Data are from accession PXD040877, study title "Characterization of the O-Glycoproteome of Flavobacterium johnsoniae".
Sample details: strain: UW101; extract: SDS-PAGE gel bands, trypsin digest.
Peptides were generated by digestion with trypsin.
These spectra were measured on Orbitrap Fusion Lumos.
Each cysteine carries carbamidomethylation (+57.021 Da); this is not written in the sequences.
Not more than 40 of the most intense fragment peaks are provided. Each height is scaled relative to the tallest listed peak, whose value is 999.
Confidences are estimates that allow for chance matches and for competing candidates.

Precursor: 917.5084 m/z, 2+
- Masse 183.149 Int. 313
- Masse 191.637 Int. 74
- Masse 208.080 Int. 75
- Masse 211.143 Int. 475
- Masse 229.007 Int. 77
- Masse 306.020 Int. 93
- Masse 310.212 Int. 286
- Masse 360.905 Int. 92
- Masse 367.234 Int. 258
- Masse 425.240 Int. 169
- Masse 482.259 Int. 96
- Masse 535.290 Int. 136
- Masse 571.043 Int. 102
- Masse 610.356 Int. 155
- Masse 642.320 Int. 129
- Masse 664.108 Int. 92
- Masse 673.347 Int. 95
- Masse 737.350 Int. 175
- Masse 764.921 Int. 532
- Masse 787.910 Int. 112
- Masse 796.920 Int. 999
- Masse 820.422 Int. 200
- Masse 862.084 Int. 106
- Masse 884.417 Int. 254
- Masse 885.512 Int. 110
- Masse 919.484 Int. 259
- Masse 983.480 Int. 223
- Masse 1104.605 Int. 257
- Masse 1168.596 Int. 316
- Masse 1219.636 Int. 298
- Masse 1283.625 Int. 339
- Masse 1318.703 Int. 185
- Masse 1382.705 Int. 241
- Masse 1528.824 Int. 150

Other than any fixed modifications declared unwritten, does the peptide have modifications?
Yes, it bears oxidation on M13.

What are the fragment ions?
310.21 internal PLV, 425.24 internal PLVD, 482.26 internal PLVDG, 535.29 y(4), 610.36 internal PLVDGK, 642.32 y(11)++, 673.35 y(6)-CH4SO, 737.35 y(6), 764.92 y(14)-CH4SO++, 787.91 b(14)++, 796.92 y(14)++, 820.42 y(7)-CH4SO, 884.42 y(7), 885.51 p-CH4SO++, 919.48 y(8)-CH4SO, 983.48 y(8), 1104.61 y(10)-CH4SO, 1168.60 y(10), 1219.64 y(11)-CH4SO, 1283.63 y(11), 1318.70 y(12)-CH4SO, 1382.71 y(12), 1528.82 y(14)-CH4SO

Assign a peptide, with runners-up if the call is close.
IKPLVDGKVFSDM[+15.9949]QLK (prob. 0.99)

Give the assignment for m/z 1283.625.
m/z 1283.625 is assigned as y(11), that is, the last 11 residues (DGKVFSDMQLK), charge 1+.